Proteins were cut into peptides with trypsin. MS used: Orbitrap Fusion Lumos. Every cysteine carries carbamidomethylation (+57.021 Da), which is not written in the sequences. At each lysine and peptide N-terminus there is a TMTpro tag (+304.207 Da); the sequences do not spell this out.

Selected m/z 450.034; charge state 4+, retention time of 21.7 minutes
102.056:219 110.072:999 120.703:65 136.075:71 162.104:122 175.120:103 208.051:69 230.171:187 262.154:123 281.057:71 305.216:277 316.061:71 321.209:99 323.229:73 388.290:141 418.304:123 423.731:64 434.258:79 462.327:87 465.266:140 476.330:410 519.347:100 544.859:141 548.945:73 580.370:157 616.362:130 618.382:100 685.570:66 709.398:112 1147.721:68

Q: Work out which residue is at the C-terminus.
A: K, that is, lysine.

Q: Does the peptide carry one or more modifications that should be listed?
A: None.

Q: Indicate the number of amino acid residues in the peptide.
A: 7 amino acid residues.

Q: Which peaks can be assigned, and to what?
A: 102.056 (imm E) | 110.072 (imm H) | 305.216 (cleaved tag) | 418.304 (b_1) | 423.731 (y_4++) | 476.330 (b_3++) | 519.347 (b_2) | 544.859 (b_4++) | 580.370 (y_2) | 709.398 (y_3)

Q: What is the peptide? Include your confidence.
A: LTKHEEK
Confidence: very likely

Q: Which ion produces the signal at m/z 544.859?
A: The peak at m/z 544.859 is b_4++: the first 4 residues (LTKH), charge 2+.